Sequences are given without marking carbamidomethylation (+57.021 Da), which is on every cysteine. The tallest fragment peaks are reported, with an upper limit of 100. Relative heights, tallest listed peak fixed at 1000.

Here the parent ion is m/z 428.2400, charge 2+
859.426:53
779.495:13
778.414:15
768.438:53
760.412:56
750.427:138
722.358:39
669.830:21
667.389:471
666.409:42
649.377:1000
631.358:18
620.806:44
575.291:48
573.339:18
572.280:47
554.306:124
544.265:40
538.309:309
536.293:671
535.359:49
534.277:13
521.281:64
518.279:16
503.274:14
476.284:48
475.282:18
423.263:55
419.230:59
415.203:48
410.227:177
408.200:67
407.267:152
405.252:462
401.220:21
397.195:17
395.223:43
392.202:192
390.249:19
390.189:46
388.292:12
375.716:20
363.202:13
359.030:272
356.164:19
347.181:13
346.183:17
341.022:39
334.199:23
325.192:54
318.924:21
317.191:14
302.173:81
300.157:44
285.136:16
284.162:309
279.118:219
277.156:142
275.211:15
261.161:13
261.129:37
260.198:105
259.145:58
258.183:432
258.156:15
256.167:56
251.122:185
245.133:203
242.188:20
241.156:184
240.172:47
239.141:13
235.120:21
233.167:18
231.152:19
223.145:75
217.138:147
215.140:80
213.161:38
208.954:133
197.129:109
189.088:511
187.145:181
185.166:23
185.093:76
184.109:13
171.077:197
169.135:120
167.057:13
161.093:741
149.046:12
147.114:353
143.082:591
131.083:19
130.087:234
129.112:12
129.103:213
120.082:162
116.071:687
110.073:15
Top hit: STLM(ox)FLK
Estimated probability: 99%
Molecular formula: C39H66N8O11S
Calculated monoisotopic mass: 854.4572 Da
Error: +9.7 ppm
Source protein: Protein N-terminal asparagine amidohydrolase (NTAN1, Q96AB6)
Position in protein: 270-276
Protein's organism: Homo sapiens
Neutral mass: 854.465 Da
Order not shown by the fragments: none
Interpreted peaks: immonium F = 120.082, y1-H2O = 129.103, y1-NH3 = 130.087, y1 = 147.114, a2 = 161.093, b2-H2O = 171.077, b2 = 189.088, y2-H2O = 242.188, y2 = 260.198, b3-H2O = 284.162, b3 = 302.173, y5^2+ = 334.199, y6-H2O^2+ = 375.716, y3 = 407.267, internal-LM(ox)F = 408.200, prec-H2O^2+ = 419.230, internal-LM(ox)FL = 521.281, y4-H2O = 536.293, y4 = 554.306, y5 = 667.389, y6-H2O = 750.427, y6 = 768.438

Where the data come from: Organism(s): Homo sapiens. Enzymatic digestion was performed using trypsin. The fragments were produced by HCD.